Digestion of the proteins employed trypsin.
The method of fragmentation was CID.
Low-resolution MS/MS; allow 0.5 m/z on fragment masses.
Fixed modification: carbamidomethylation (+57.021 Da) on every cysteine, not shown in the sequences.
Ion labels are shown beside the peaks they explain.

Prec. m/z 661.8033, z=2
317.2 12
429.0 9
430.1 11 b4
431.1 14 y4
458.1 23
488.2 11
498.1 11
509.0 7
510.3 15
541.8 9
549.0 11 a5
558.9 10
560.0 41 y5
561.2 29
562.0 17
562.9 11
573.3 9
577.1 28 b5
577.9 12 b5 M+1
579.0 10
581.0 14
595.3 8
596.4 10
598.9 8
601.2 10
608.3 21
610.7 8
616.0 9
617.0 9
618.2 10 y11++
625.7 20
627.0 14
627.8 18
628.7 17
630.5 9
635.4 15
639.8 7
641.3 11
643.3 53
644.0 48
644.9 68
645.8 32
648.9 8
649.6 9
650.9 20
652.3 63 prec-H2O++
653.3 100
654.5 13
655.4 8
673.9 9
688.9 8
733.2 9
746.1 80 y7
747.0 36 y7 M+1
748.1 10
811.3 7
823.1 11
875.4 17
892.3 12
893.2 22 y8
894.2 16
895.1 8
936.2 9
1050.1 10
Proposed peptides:
1. SLDNFGEENAAR, 0.99
Formula: C54H83N17O22 | Calculated monoisotopic mass: 1321.5899 Da | Precursor mass error: +1.7 ppm | Share of listed intensity explained: 27% | Order taken from the database: L2-N4, G6-E7, N9-R12